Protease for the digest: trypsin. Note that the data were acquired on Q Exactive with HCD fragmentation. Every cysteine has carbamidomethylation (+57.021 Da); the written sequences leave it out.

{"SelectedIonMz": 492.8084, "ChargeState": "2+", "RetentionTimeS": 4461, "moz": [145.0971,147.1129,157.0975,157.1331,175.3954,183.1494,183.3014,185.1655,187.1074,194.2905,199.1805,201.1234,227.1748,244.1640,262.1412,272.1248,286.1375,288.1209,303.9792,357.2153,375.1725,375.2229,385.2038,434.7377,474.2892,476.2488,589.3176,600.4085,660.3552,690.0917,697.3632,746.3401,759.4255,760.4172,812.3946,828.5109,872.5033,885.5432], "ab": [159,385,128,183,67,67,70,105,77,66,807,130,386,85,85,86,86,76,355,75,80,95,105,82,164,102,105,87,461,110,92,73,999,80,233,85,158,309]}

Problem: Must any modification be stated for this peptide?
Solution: No.

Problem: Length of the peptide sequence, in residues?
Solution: It has 9 residues.

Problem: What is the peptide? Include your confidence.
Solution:
* VGDLIQLVK, 99%

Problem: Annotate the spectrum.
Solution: 147.1129 [y(1)+], 244.1640 [y(4)++], 600.4085 [y(5)+], 828.5109 [y(7)+], 885.5432 [y(8)+], 157.0975 [b(2)+], 272.1248 [b(3)+], 385.2038 [b(4)+], 357.2153 [a(4)+]